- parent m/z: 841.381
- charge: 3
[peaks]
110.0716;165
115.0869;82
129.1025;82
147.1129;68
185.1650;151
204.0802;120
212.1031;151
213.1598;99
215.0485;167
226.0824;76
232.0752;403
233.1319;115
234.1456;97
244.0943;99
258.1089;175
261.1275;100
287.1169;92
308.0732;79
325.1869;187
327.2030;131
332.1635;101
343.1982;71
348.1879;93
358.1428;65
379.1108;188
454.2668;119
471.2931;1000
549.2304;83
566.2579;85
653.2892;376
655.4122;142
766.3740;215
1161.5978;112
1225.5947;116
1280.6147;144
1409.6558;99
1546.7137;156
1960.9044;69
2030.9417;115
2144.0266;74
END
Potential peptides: {"AC(+57.02)M(+15.99)LAVENAHESDVNVISW(+31.99)NSK": "90%"}
Modifications: carbamidomethylation on C2, oxidation on M3 and dioxidation on W19; Chemical formula: C104H164N30O39S2; Calculated mass: 2521.1213 Da; Matched intensity: 58%; Bonds covered: 12 of 21; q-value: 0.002; Protein match: Glutamate-rich WD repeat-containing protein 1 (LOC118272606, A0A2H1WZA0); Location: 300-321; Protein's organism: Spodoptera frugiperda; Measured neutral mass: 2521.121 Da
Assignments:
110.0716 H immonium
129.1025 y1-H2O
147.1129 y1
185.1650 int. VI-CO
204.0802 a2
213.1598 int. VI
226.0824 int. EN-H2O
232.0752 b2
233.1319 int. M(+15.99)L-CO
234.1456 y2
244.0943 int. EN
261.1275 int. M(+15.99)L
308.0732 int. C(+57.02)M(+15.99)
327.2030 int. NVI
332.1635 int. M(+15.99)LA
348.1879 y3
379.1108 b3
549.2304 y4-NH3
566.2579 y4
653.2892 y5
766.3740 y6
1280.6147 y11
1409.6558 y12
1546.7137 y13
2030.9417 y18
2144.0266 y19

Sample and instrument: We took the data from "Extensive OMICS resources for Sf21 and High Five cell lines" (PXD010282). Species in the dataset: Spodoptera frugiperda and Trichoplusia ni. Experimental condition: strain: Sf21; material: cells; extract: tryptic peptides, high pH reversed-phase prefractionated; method: MaxQuant Andromeda peak list, HCD FTMS. Digestion: trypsin. The peak lists were processed by MaxQuant, which moves fragments of known charge to their 1+ m/z.